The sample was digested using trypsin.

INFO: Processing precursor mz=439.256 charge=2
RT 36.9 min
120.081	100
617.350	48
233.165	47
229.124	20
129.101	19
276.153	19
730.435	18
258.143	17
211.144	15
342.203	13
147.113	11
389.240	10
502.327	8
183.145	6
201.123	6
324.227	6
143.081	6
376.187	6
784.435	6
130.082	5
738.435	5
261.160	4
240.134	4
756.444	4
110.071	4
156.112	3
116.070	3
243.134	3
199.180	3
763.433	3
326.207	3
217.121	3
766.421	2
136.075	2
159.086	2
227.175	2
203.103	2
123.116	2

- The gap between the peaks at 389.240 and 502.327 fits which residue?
  A gap of 113.087 fits leucine or isoleucine (L/I), residue mass 113.084.

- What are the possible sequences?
    FIDLIEK [almost certain, 99%]

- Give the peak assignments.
  - imm F, 120.081
- y1-H2O, 129.101
- y1, 147.113
- internal-LI-CO, 199.180
- internal-LI, 227.175
- a2, 233.165
- internal-IE, 243.134
- y2-H2O, 258.143
- b2, 261.160
- y2, 276.153
- internal-IDL, 342.203
- b3, 376.187
- y3, 389.240
- y4, 502.327
- y5, 617.350
- y6, 730.435

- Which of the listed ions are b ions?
  b2 and b3.